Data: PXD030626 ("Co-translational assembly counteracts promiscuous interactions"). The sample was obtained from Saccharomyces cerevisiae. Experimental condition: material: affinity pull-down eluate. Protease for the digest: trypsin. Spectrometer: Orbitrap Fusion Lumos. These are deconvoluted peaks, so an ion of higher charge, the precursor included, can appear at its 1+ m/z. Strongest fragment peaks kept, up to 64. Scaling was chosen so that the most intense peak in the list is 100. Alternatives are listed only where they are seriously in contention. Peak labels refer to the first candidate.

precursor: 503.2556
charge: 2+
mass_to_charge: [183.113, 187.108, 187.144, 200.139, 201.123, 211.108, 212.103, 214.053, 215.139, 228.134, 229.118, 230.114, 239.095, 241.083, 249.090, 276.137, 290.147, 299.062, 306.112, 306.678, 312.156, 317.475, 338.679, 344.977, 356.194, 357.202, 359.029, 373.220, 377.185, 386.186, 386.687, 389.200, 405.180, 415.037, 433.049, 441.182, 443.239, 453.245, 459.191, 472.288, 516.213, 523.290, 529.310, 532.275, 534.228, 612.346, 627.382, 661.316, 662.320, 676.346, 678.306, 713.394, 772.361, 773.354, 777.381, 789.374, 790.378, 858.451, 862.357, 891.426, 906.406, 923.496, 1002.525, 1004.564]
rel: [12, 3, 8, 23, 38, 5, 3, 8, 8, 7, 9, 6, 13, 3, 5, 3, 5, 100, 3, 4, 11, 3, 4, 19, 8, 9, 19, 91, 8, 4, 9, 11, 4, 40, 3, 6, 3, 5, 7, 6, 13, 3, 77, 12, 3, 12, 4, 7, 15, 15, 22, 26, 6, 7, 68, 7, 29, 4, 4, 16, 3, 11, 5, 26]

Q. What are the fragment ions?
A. y(3) at 373.22 | y(4) at 472.29 | y(5) at 529.31 | y(6) at 676.35 | y(6)++ at 338.68 | y(7)++ at 389.20 | b(2) at 229.12 | b(5) at 534.23 | y(3)-NH3 at 356.19 | y(4)-NH3++ at 228.13 | y(6)-CH4SO at 612.35 | y(6)-CH4SO++ at 306.68 | y(7)-CH4SO at 713.39 | y(7)-CH4SO++ at 357.20 | y(8)-H2O at 858.45 | b(2)-H2O at 211.11 | b(3)-H2O at 312.16 | b(4)-H2O at 459.19 | b(5)-H2O at 516.21 | a(2) at 201.12 | internal TM(ox) at 249.09 | internal TM(ox)G at 306.11 | internal VTM(ox)G at 405.18

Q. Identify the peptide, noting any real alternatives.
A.
1. EVTM(ox)GVPTR: 99%

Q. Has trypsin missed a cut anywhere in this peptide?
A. Count: 0.

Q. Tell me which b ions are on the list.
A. b2 and b5.

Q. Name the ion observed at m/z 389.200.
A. The peak at m/z 389.200 is assigned to y(7)++, which represents the last 7 residues (TMGVPTR), charge 2+.